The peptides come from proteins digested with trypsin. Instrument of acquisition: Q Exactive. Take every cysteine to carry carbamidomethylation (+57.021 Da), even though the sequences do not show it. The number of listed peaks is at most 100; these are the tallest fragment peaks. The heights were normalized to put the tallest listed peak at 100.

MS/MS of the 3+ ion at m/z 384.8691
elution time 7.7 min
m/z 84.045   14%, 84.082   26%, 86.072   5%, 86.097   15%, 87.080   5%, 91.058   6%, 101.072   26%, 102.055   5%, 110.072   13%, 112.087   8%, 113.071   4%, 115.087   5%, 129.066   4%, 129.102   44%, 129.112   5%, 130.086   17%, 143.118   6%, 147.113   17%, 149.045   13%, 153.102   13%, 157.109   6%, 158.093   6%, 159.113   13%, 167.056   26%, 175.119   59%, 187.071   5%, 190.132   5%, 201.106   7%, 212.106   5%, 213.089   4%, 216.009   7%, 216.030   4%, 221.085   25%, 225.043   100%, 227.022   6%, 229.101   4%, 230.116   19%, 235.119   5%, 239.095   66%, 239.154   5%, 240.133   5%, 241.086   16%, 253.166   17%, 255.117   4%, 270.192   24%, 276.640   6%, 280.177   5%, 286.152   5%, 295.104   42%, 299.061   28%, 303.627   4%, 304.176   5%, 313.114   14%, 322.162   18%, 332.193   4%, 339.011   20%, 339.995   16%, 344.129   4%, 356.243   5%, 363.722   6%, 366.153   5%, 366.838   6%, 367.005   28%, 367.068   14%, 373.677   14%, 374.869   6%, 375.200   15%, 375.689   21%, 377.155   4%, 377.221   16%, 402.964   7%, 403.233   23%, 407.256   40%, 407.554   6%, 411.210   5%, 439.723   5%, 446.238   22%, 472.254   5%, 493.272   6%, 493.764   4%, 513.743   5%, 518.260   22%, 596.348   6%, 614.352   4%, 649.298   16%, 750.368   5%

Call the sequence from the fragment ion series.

The precursor ion (m/z 384.8691, charge 3+) has a neutral mass of 1151.585 Da.

y-ion ladder, read starting at the C-terminus, from H2O plus a proton (19.018):
y1 147.113: +128.095 = K
y3 332.193: +185.080 = a gap that may be A + N, or G + Q (this step gives no order)
y4 403.233: +71.040 = A
y5 518.260: +115.027 = D
y6 649.298: +131.038 = M
From: last y ion; to: whole peptide (MH+); difference: 503.29 = a stretch that the mass alone does not identify

Take a proton (1.007) as the start and read the b series from the N-terminus:
b2 270.192: +269.185 = a gap that may be L/I + R (this step gives no order)
b3 407.256: +137.064 = H
b ion 750.368: +343.112 = a stretch that the mass alone does not identify

Given the precursor mass, the b ion at 407.256 and the y ion at 649.298 break bonds that are 97.05 apart: P

The steps fix [269.185 Da]HPMDA[185.080 Da]K, where a mass stands for residues that they leave open.

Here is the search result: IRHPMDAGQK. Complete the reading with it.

IR weighs 269.185, for the gap of 269.185.
GQ weighs 185.080, for the gap of 185.080.
The peptide's calculated mass is 1151.587 Da.

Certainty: 99%
What each peak is: 129.102 [y1-H2O]; 407.256 [b3]; 84.082 [immonium K-NH3]; 101.072 [immonium Q]; 270.192 [b2]; 403.233 [y4]; 518.260 [y5]; 375.689 [b6++]; 130.086 [y1-NH3]; 147.113 [y1]; 253.166 [b2-NH3]; 649.298 [y6]; 86.097 [immonium L/I]; 84.045 [immonium Q-NH3]; 373.677 [y7++]; 110.072 [immonium H]; 112.087 [immonium R-NH3]; 411.210 [b7++]; 439.723 [b8++]; 129.112 [immonium R]; 750.368 [b6]; 332.193 [y3]; 344.129 [internal-PMD]